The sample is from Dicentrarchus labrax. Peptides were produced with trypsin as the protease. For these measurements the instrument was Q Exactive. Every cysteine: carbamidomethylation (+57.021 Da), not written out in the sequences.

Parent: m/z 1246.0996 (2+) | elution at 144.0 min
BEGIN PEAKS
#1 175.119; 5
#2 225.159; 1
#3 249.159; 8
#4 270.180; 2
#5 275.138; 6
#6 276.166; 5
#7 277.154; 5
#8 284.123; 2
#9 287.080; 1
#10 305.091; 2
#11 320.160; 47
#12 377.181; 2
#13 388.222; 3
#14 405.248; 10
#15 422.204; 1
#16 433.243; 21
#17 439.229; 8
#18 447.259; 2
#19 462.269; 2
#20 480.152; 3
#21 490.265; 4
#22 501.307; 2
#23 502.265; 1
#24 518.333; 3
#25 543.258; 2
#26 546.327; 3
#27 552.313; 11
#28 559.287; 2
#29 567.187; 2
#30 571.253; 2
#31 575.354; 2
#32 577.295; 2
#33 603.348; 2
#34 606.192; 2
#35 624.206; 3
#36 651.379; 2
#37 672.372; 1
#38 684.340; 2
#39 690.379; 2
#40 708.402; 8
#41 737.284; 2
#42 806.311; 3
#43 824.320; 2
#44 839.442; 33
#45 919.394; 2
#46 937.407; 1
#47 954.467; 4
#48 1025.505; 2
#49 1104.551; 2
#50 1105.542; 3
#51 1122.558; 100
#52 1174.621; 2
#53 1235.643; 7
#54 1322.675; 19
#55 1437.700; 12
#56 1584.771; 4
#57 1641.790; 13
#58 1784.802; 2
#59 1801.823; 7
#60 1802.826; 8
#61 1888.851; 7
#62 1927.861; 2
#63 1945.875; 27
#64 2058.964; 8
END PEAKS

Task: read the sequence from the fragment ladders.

For precursor m/z 1246.0996 and charge 2+: neutral mass 2490.185 Da.

y ions read from the C-terminal end; the starting point is water plus a proton (19.018):
y1 175.119: +156.101 = R
y2 276.166: +101.047 = T
y3 439.229: +163.063 = Y
y4 552.313: +113.084 = L/I
y5 651.379: +99.066 = V
y6 708.402: +57.023 = G
y7 839.442: +131.040 = M
y8 954.467: +115.025 = D
y9 1025.505: +71.038 = A
y10 1122.558: +97.053 = P
y11 1235.643: +113.085 = L/I
y12 1322.675: +87.032 = S
y13 1437.700: +115.025 = D
y14 1584.771: +147.071 = F
y15 1641.790: +57.019 = G
y16 1801.823: +160.033 = C(+57.02)
y17 1888.851: +87.028 = S
y18 1945.875: +57.024 = G
y19 2058.964: +113.089 = L/I
End of the y ladder to MH+: 432.23 = unidentified residues

The b ladder begins at 1.007 (a proton) and is read from the N-terminus:
b 320.160: +319.153 = possibly R + Y
b 433.243: +113.083 = L/I
b 546.327: +113.084 = L/I
b 603.348: +57.021 = G
b 690.379: +87.031 = S

Reading, N- to C-terminus: [gap 319.153]LLGSCGFDSLPADMGVLYTR (unresolved stretches are given as masses). L = Leu or Ile.

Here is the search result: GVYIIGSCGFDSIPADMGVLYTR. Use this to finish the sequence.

319.153: GVY, 319.153 by calculation
Calculated mass 2490.192 Da; observed 2490.185 Da.

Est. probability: 0.99
Annotated peaks: 175.119 is y1, 249.159 is int(YI-28), 270.180 is int(GVL), 276.166 is y2, 277.154 is int(YI), 284.123 is int(PAD), 287.080 is int(GSC-18), 305.091 is int(GSC), 320.160 is b3, 405.248 is a4, 422.204 is y3-17, 433.243 is b4, 439.229 is y3, 447.259 is int(YIIG), 480.152 is int(CGFD), 518.333 is a5, 546.327 is b5, 552.313 is y4, 571.253 is int(PADMGV), 575.354 is a6, 603.348 is b6, 651.379 is y5, 672.372 is b7-18, 690.379 is b7, 708.402 is y6, 839.442 is y7, 954.467 is y8, 1025.505 is y9, 1104.551 is y10-18, 1122.558 is y10, 1235.643 is y11, 1322.675 is y12, 1437.700 is y13, 1584.771 is y14, 1641.790 is y15, 1784.802 is y16-17, 1801.823 is y16, 1802.826 is y16 isotope, 1888.851 is y17, 1927.861 is y18-18, 1945.875 is y18, 2058.964 is y19